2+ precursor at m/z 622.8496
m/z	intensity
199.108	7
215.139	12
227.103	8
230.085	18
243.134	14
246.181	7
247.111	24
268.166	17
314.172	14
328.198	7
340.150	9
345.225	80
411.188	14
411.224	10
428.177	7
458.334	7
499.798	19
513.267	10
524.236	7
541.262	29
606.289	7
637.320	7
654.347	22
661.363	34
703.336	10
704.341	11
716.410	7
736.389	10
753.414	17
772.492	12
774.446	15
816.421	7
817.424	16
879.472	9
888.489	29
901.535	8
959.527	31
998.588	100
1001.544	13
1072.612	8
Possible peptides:
- ATIANITNTIGR: 0.98
PTMs: none
Elemental formula: C52H93N17O18
Calculated mass: 1243.6884 Da
Mass error: -3.1 ppm
Explained intensity: 32%
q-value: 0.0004
Organism: Chlorobaculum tepidum
Measured neutral mass: 1243.685 Da
Ion assignments:
* 345.225 = y3
* 661.363 = y6
* 774.446 = y7
* 888.489 = y8
* 959.527 = y9
* 1072.612 = y10
* 328.198 = y3-NH3
* 268.166 = b3-H2O
Probably co-isolated: VM[+15.9949]PESNLIVVK (2+), giving y2 246.181, b2 247.111, y4 458.334, y7 772.492, y8 901.535, y9 998.588

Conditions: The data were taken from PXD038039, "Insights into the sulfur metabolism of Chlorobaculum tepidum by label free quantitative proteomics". Taxonomy: Chlorobaculum tepidum TLS. Recorded for this sample: material: whole cell lysate; time: 40 hours post incubation. Cleaved with trypsin. MS/MS fragmentation: HCD.